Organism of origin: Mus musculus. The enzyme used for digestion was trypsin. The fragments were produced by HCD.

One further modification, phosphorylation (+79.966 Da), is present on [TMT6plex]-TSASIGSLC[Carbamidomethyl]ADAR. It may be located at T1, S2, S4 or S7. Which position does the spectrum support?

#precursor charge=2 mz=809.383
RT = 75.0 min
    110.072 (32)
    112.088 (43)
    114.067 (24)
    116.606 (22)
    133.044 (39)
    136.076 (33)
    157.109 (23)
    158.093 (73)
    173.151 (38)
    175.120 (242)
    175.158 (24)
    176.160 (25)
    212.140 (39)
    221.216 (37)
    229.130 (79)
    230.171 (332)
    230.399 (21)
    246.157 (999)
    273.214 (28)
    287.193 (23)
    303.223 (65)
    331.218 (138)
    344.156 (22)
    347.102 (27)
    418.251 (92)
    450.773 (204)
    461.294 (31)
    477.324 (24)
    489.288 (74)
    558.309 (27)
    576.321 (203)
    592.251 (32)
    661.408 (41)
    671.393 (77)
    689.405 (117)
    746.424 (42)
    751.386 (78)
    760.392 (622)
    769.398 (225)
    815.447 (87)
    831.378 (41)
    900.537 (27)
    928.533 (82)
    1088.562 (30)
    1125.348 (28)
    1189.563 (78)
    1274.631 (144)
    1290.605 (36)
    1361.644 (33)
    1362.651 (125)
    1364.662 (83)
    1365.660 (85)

With the modification on S7 there is a fit to b4+ at 576.321, b5+ at 689.405 and b6+ at 746.424; with it on S4 there is not. When tested against b2+ at 418.251, b4+ at 576.321 and b5+ at 689.405, the placement at S7 holds and the placement at S2 does not. Checked against b1+ at 331.218, b4+ at 576.321 and b5+ at 689.405: S7 fits, no fit for T1. Site = S7; peptide = [TMT6plex]-TSASIGS[Phospho]LC[Carbamidomethyl]ADAR.

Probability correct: 99%
Annotated peaks:
175.12 y1+
246.16 y2+
592.25 y5+
331.22 b1+
418.25 b2+
489.29 b3+
576.32 b4+
689.41 b5+
746.42 b6+
157.11 y1-H2O+
158.09 y1-NH3+
229.13 y2-NH3+
344.16 y3-NH3+
831.38 y8-H3PO4+
1189.56 y12-H3PO4+
558.31 b4-H2O+
671.39 b5-H2O+
815.45 b7-H3PO4+
928.53 b8-H3PO4+
1088.56 b9-H3PO4+
1274.63 b11-H3PO4+
303.22 a1+
461.29 a3+
661.41 a5+
760.39 p-H3PO4++
347.10 int(C[Carbamidomethyl]AD)
112.09 Imm-R-NH3
133.04 Imm-C(cam)
230.17 intact tag